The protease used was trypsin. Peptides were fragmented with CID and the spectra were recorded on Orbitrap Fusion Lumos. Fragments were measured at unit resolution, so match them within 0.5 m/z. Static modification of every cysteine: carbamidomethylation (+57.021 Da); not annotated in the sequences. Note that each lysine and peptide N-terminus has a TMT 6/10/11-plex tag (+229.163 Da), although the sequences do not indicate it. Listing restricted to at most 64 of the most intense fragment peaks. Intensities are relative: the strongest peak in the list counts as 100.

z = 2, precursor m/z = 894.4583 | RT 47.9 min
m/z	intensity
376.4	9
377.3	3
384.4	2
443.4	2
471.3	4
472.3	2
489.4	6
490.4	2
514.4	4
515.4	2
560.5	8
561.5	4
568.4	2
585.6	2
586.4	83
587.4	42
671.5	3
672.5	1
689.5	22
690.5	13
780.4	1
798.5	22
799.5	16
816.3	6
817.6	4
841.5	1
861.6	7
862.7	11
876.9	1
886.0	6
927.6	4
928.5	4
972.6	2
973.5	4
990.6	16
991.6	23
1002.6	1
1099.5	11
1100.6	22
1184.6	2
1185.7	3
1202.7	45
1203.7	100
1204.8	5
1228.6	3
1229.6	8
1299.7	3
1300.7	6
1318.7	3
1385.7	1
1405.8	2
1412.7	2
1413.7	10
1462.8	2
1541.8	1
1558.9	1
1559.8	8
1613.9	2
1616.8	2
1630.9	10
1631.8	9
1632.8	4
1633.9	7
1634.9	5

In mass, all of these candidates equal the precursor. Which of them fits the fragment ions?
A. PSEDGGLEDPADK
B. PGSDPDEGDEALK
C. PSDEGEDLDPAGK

B - PGSDPDEGDEALK.

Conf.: 0.99
Annotation: y_1 (376.4), y_1 iso1 (377.3), a_3 (443.4), b_3 (471.3), y_2 (489.4), y_2 iso1 (490.4), y_3 (560.5), y_3 iso1 (561.5), b_4-H2O (568.4), b_4 (586.4), b_4 iso1 (587.4), y_4-H2O (671.5), y_4 (689.5), y_4 iso1 (690.5), b_6-H2O (780.4), b_6 (798.5), y_6 (861.6), b_7 (927.6), y_7-H2O (972.6), y_7-NH3 (973.5), y_7 (990.6), b_9 (1099.5), y_9-H2O (1184.6), y_9-NH3 (1185.7), y_9 (1202.7), b_10 (1228.6), y_10-NH3 (1300.7), b_12 (1412.7)